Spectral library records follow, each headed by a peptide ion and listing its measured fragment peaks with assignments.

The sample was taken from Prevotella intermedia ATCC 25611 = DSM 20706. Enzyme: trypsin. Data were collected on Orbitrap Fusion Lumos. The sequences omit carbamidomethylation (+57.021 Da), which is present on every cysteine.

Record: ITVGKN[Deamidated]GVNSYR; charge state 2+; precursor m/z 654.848
peak 129.102 322
peak 142.122 36
peak 147.112 25
peak 173.128 97 "TV-CO internal"
peak 175.118 96 "y_1"
peak 186.123 273 "GK internal"
peak 187.144 148 "a_2"
peak 197.128 190 "b_2-H2O"
peak 201.123 59 "TV internal"
peak 215.139 246 "b_2"
peak 258.144 27 "TVG internal"
peak 285.192 68 "VGK internal"
peak 296.197 116 "b_3-H2O"
peak 301.150 27 "GKN[Deamidated] internal"
peak 338.182 25 "y_2"
peak 400.218 38 "VGKN[Deamidated] internal"
peak 425.213 42 "y_3"
peak 461.225 28 "y_8-NH3^2"
peak 469.738 134 "y_8^2"
peak 489.243 39 "y_9-H2O^2"
peak 498.248 320 "y_9^2"
peak 538.776 33 "y_10-H2O^2"
peak 539.259 52 "y_4"
peak 547.782 256 "y_10^2"
peak 589.299 36 "y_11-H2O^2"
peak 598.306 328 "y_11^2"
peak 603.297 28
peak 614.351 44 "b_6"
peak 638.323 32 "y_5"
peak 645.842 73 "prec-H2O^2"
peak 695.346 442 "y_6"
peak 764.367 47
peak 792.364 43 "y_7-H2O"
peak 793.348 60 "y_7-NH3"
peak 810.372 999 "y_7"
peak 938.467 144 "y_8"
peak 978.464 32 "y_9-NH3"
peak 995.488 542 "y_9"
peak 1094.555 227 "y_10"
peak 1195.601 44 "y_11"
Estimated confidence: high, 99%

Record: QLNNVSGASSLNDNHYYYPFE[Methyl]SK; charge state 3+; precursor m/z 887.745
peak 110.071 137 "Imm-H"
peak 129.102 145 "y_1-H2O"
peak 136.076 132 "Imm-Y"
peak 147.113 124 "y_1"
peak 196.144 160
peak 197.128 422
peak 214.155 458 "a_2"
peak 224.139 136 "b_2-H2O"
peak 225.123 191 "b_2-NH3"
peak 229.093 314 "NN internal"
peak 234.145 339 "y_2"
peak 242.150 202 "b_2"
peak 245.128 195 "PF internal"
peak 328.162 119 "NNV internal"
peak 338.182 108 "b_3-H2O"
peak 339.166 190 "b_3-NH3"
peak 359.193 196 "y_3-H2O"
peak 377.203 222 "y_3"
peak 388.187 177 "PFE[Methyl] internal"
peak 408.188 327 "YPF internal"
peak 425.215 118
peak 436.183 149
peak 452.225 135 "b_4-H2O"
peak 453.210 245 "b_4-NH3"
peak 507.257 143
peak 524.277 174 "y_4"
peak 551.294 117 "b_5-H2O"
peak 552.278 279 "b_5-NH3"
peak 621.324 999 "y_5"
peak 784.387 331 "b_8"
peak 882.075 114 "prec-NH3^3"
peak 930.916 103 "b_17-NH3^2"
peak 939.419 122 "b_17^2"
peak 947.449 195 "y_7"
peak 1003.446 125 "y_17^2"
peak 1046.964 303 "y_18^2"
peak 1110.511 174 "y_8"
peak 1146.479 124
peak 1309.542 148
peak 1472.605 168
Estimated confidence: fairly high, 90%